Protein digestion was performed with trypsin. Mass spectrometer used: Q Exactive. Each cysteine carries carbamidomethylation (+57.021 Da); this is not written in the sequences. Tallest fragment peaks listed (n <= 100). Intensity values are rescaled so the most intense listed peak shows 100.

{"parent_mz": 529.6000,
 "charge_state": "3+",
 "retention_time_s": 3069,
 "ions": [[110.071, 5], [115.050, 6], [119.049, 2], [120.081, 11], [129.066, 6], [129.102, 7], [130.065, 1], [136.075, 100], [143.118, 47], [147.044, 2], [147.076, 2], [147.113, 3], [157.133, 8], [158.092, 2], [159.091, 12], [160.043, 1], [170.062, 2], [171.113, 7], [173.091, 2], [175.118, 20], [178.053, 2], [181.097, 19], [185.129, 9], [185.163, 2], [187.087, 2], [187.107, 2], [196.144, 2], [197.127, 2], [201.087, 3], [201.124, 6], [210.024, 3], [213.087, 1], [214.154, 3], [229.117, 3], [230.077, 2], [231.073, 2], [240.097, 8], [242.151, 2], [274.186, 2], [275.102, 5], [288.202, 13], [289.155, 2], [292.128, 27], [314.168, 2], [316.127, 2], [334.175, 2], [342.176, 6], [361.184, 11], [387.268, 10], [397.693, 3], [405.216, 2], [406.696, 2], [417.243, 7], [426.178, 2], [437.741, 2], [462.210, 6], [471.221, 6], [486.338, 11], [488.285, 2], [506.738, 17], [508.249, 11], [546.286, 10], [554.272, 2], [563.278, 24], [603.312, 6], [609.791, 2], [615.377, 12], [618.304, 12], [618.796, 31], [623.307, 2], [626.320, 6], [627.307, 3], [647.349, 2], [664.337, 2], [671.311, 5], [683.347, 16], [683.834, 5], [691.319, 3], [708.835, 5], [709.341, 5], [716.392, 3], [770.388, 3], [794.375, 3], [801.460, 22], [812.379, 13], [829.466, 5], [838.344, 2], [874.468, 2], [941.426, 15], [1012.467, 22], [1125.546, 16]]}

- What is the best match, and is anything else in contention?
  GLYQLAEEHEELR - almost certain, 99%

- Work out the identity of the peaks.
  136.075: imm Y
143.118: a2
618.796: y10-NH3++
292.128: internal-YQ
563.278: y9++
1012.467: y8
175.118: y1
506.738: y8++
1125.546: y9
683.347: y5
941.426: y7
812.379: y6
288.202: y2
618.304: y10-H2O++
546.286: y4
185.129: internal-LA
157.133: internal-LA-CO
417.243: y3
171.113: b2
342.176: y5++
471.221: y7++
462.210: y7-H2O++
709.341: y11++ isotope
708.835: y11++
110.071: imm H
397.693: y6-H2O++
214.154: internal-QL-CO
201.087: internal-AE
794.375: y6-H2O
627.307: y10++
334.175: b3
554.272: y9-H2O++
242.151: internal-QL
173.091: internal-AE-CO
406.696: y6++
314.168: internal-LAE
158.092: y1-NH3

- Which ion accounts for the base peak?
  The ion at m/z 136.075 is imm Y, corresponding to the immonium ion of tyrosine.

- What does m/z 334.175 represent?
  What appears at m/z 334.175 is b3, namely the first 3 residues (GLY), charge 1+.

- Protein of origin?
  Acyl-CoA dehydrogenase (RAM_05075, A0A9R0NRW4), residues 4 to 16.